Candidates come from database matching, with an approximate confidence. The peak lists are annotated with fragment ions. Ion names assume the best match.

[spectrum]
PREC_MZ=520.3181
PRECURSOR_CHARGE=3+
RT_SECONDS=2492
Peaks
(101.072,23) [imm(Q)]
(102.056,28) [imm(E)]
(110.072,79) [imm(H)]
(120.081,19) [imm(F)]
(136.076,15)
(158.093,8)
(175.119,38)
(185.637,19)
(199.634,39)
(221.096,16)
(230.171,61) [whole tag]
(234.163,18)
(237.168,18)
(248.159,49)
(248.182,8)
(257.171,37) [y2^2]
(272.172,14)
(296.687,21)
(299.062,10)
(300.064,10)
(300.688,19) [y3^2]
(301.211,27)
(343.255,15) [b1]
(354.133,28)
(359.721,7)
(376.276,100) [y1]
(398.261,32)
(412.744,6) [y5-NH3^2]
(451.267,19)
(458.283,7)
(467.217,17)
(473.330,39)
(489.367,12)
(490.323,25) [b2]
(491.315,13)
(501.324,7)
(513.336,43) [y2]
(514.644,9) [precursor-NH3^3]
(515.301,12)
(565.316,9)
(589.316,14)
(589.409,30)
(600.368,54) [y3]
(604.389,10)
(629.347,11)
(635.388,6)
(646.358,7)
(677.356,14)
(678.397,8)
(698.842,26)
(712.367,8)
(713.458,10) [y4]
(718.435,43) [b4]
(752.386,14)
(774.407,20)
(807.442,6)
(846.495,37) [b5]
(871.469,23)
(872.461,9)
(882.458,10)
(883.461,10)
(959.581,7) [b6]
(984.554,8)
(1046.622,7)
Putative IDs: {"(+229.16)-LFVEQLSHK(+229.16)": "secure, 99%"}
PTMs: a TMT 6/10/11-plex tag on the N-terminus and a TMT 6/10/11-plex tag on K9 | Precursor mass error: +2.6 ppm | Matched intensity: 45%

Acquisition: Material from Rattus norvegicus was analysed. The sample: material: adenohypophysis; multiplexed conditions: negative control and GnRH (gonadorelin) treated. The digesting enzyme was trypsin. Instrument used: Q Exactive HF. Fragmentation used: HCD.